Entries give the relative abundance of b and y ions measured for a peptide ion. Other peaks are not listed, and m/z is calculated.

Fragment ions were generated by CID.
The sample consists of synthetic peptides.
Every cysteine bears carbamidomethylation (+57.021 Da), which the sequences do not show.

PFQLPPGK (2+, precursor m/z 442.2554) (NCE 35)
(147.11 14) (y1)
(199.62 7) (y4²⁺)
(204.13 20) (y2)
(245.13 355) (b2)
(256.17 1) (y5²⁺)
(301.19 111) (y3)
(320.19 62) (y6²⁺)
(373.19 416) (b3)
(393.73 48) (y7²⁺)
(398.24 746) (y4)
(486.27 276) (b4)
(511.32 282) (y5)
(583.32 60) (b5)
(639.38 1000) (y6)
(680.38 16) (b6)
(737.40 58) (b7)
(786.45 158) (y7)

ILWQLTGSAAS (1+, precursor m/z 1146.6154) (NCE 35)
(392.18 2) (y5)
(413.25 6) (b3)
(493.23 8) (y6)
(541.31 53) (b4)
(606.31 37) (y7)
(654.40 81) (b5)
(734.37 35) (y8)
(755.45 71) (b6)
(812.47 82) (b7)
(899.50 185) (b8)
(920.45 82) (y9)
(970.54 541) (b9)
(1033.53 8) (y10)
(1041.57 1000) (b10)

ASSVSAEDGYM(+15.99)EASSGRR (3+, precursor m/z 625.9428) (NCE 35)
(238.14 3) (y4²⁺)
(246.11 2) (b3)
(317.17 16) (y6²⁺)
(331.22 1) (y2)
(345.18 30) (b4)
(388.24 2) (y3)
(432.21 18) (b5)
(455.21 6) (y8²⁺)
(475.27 8) (y4)
(503.25 18) (b6)
(536.75 9) (y9²⁺)
(562.31 17) (y5)
(565.26 75) (y10²⁺)
(632.29 2) (b7)
(633.34 1) (y6)
(687.29 210) (y12²⁺)
(722.81 301) (y13²⁺)
(747.32 12) (b8)
(766.33 1000) (y14²⁺)
(804.34 6) (b9)
(815.86 156) (y15²⁺)
(851.35 6) (b17²⁺)
(859.38 338) (y16²⁺)
(902.89 22) (y17²⁺)
(909.42 10) (y8)
(967.40 1) (b10)
(1072.48 1) (y9)
(1129.51 1) (y10)
(1314.52 1) (b13)
(1531.64 1) (y14)

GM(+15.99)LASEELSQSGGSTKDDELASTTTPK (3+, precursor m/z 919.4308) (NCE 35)
(317.67 1) (y6²⁺)
(318.15 32) (b3)
(345.21 20) (y3)
(353.19 1) (y7²⁺)
(389.19 57) (b4)
(446.26 6) (y4)
(474.26 1) (y9²⁺)
(476.22 13) (b5)
(531.77 4) (y10²⁺)
(547.31 20) (y5)
(589.28 4) (y11²⁺)
(605.26 12) (b6)
(634.34 82) (y6)
(653.33 25) (y12²⁺)
(703.85 38) (y13²⁺)
(705.38 121) (y7)
(734.30 30) (b7)
(747.37 53) (y14²⁺)
(775.88 62) (y15²⁺)
(790.37 7) (b16²⁺)
(804.39 142) (y16²⁺)
(818.46 78) (y8)
(847.39 249) (b8)
(847.88 249) (b17²⁺)
(847.91 249) (y17²⁺)
(905.39 23) (b18²⁺)
(911.94 13) (y18²⁺)
(934.42 27) (b9)
(947.50 43) (y9)
(955.45 422) (y19²⁺)
(969.92 54) (b19²⁺)
(1011.99 272) (y20²⁺)
(1026.46 107) (b20²⁺)
(1061.98 27) (b21²⁺)
(1062.48 141) (b10)
(1062.53 141) (y10)
(1076.52 269) (y21²⁺)
(1141.04 271) (y22²⁺)
(1149.51 37) (b11)
(1156.02 11) (b23²⁺)
(1177.56 68) (y11)
(1184.55 1000) (y23²⁺)
(1206.53 51) (b12)
(1206.54 51) (b24²⁺)
(1220.07 606) (y24²⁺)
(1257.06 43) (b25²⁺)
(1263.55 9) (b13)
(1276.61 564) (y25²⁺)
(1305.59 1) (b26²⁺)
(1305.65 1) (y12)
(1350.58 8) (b14)
(1406.70 2) (y13)
(1451.63 3) (b15)
(1493.73 1) (y14)
(1579.73 2) (b16)
(1607.78 1) (y16)
(1938.82 1) (b19)

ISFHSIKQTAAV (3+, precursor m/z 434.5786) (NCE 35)
(189.12 34) (y2)
(201.12 17) (b2)
(243.13 2) (b4²⁺)
(260.16 2) (y3)
(286.64 2) (b5²⁺)
(309.18 1) (y6²⁺)
(343.19 2) (b6²⁺)
(348.19 2) (b3)
(361.21 3) (y4)
(407.23 11) (b7²⁺)
(409.24 5) (y8²⁺)
(471.26 4) (b8²⁺)
(477.77 2) (y9²⁺)
(485.25 8) (b4)
(489.27 1) (y5)
(521.79 13) (b9²⁺)
(551.31 87) (y10²⁺)
(557.31 241) (b10²⁺)
(572.28 10) (b5)
(592.82 1000) (b11²⁺)
(594.82 155) (y11²⁺)
(617.36 6) (y6)
(685.37 25) (b6)
(730.45 2) (y7)
(813.46 2) (b7)
(817.48 2) (y8)
(941.52 1) (b8)
(1042.57 1) (b9)
(1101.61 1) (y10)

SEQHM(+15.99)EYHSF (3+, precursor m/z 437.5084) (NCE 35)
(166.09 52) (y1)
(195.59 3) (y3²⁺)
(217.08 527) (b2)
(241.60 12) (b4²⁺)
(253.12 115) (y2)
(277.12 5) (y4²⁺)
(315.12 20) (b5²⁺)
(341.65 6) (y5²⁺)
(345.14 28) (b3)
(379.64 30) (b6²⁺)
(390.18 31) (y3)
(415.16 116) (y6²⁺)
(461.17 8) (b7²⁺)
(482.20 43) (b4)
(483.69 175) (y7²⁺)
(529.70 273) (b8²⁺)
(547.72 1000) (y8²⁺)
(553.24 63) (y4)
(573.22 180) (b9²⁺)
(612.24 142) (y9²⁺)
(629.23 3) (b5)
(682.28 30) (y5)
(758.28 4) (b6)
(829.32 29) (y6)
(921.34 8) (b7)
(966.38 1) (y7)

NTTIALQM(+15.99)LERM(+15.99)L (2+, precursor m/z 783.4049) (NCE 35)
(216.10 1) (b2)
(279.14 53) (y2)
(317.15 10) (b3)
(430.23 18) (b4)
(435.24 151) (y3)
(476.73 2) (y7²⁺)
(501.27 27) (b5)
(533.28 5) (y8²⁺)
(564.28 102) (y4)
(614.35 26) (b6)
(625.34 15) (y10²⁺)
(644.34 641) (b11²⁺)
(675.86 23) (y11²⁺)
(677.37 65) (y5)
(717.86 1000) (b12²⁺)
(726.38 28) (y12²⁺)
(742.41 65) (b7)
(824.40 64) (y6)
(889.44 24) (b8)
(952.46 114) (y7)
(1002.53 61) (b9)
(1065.54 85) (y8)
(1131.57 143) (b10)
(1136.58 162) (y9)
(1249.66 27) (y10)
(1287.67 200) (b11)
(1350.71 16) (y11)
(1434.71 6) (b12)
(1451.76 1) (y12)